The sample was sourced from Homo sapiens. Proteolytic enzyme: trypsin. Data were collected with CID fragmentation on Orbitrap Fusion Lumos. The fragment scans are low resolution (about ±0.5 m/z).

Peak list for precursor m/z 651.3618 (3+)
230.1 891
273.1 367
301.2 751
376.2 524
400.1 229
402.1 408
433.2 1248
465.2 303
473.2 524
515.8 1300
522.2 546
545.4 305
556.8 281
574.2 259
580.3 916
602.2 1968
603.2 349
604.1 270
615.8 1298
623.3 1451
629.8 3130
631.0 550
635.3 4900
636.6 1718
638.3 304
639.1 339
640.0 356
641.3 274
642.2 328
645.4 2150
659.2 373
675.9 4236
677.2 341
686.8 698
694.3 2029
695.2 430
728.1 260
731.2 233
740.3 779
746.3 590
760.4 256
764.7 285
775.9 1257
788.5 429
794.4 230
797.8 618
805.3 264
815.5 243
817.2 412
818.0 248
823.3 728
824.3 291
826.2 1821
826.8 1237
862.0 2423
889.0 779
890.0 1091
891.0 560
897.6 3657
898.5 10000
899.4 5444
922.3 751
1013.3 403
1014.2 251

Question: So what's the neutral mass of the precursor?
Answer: 1951.064 Da, where the mass equals 3 times (m/z − 1.00728).

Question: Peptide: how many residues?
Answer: Peptide length = 15 residues.

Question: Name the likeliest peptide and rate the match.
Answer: [TMT6plex]-ATAEGSAGRVENFGK[TMT6plex]
Assignment confidence: high, 99%

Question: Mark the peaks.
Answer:
675.9  y(11)(2+)
629.8  b(11)(2+)
645.4  precursor-H2O(3+)
694.3  y(4)
602.2  b(4)
826.2  y(14)(2+)
515.8  b(9)(2+)
775.9  y(13)(2+)
433.2  y(2)
580.3  y(3)
740.3  y(12)(2+)
301.2  b(1)
922.3  y(6)
823.3  y(5)
686.8  b(12)(2+)
746.3  b(6)
376.2  y(1)
473.2  b(3)
695.2  y(4) isotope
402.1  b(2)
659.2  b(5)
273.1  a(1)
603.2  b(4) isotope
824.3  y(5) isotope
641.3  b(5)-H2O
805.3  y(5)-H2O
760.4  b(13)(2+)

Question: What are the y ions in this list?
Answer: y1, y2, y3, y4, y5, y6, y11, y12, y13 and y14.

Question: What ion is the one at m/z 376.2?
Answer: mz=376.2; ion=y(1); description=the last residue (K), charge 1+

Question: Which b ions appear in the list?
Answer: b1, b2, b3, b4, b5, b6, b9, b11, b12 and b13.